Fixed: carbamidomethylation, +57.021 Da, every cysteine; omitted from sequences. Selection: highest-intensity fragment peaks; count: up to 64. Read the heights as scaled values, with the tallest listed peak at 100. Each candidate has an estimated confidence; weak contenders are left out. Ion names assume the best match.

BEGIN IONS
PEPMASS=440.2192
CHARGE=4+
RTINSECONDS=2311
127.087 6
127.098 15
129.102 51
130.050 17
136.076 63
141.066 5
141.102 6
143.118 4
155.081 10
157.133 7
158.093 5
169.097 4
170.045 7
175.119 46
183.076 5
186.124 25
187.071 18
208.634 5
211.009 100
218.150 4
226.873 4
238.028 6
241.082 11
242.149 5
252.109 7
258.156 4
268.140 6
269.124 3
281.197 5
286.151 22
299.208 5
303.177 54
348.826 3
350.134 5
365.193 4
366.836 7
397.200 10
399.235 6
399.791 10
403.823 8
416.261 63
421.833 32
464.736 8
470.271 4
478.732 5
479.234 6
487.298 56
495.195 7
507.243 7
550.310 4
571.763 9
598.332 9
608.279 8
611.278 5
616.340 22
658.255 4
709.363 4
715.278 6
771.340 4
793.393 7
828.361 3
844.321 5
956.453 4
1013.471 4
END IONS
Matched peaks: 175.119 y1 +R | 303.177 y2 +Q | 416.261 y3 +L | 208.634 y3^2+ | 487.298 y4 +A | 616.340 y5 +E | 186.124 b2 +GK | 299.208 b3 +I | 550.310 b6 +GGH | 793.393 b9 +GGE | 397.200 b9^2+ | 956.453 b10 +Y | 478.732 b10^2+ | 1013.471 b11 +G | 507.243 b11^2+ | 571.763 b12^2+ +E | 158.093 y1-17 | 286.151 y2-17 | 399.235 y3-17 | 470.271 y4-17 | 598.332 y5-18 | 169.097 b2-17 | 281.197 b3-18 | 141.102 b3-18^2+ | 187.071 int. GE | 242.149 int. LQ | 252.109 int. GGH | 350.134 int. GEY | 365.193 int. IGGH | 136.076 Imm-Y | 479.234 b10^2+ isotope
Match: GKIGGHGGEYGEEALQR [almost certain]
Mods: none
Chemical formula: C74H116N24O26
Calculated mass: 1756.8493 Da
Matched intensity: 57%
Bonds covered: 11 of 16
Specificity: one end was not made by the enzyme

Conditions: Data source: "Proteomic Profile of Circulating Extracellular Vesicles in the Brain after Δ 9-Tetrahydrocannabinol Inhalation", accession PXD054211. Material from Rattus norvegicus was analysed. Experimental condition: strain: Wistar; material: cerebrospinal fluid extracellular vesicles; extract: size-exclusion EV isolation, RIPA lysis, tryptic digest. The proteins had been digested by trypsin. Spectra were acquired on Q Exactive HF-X.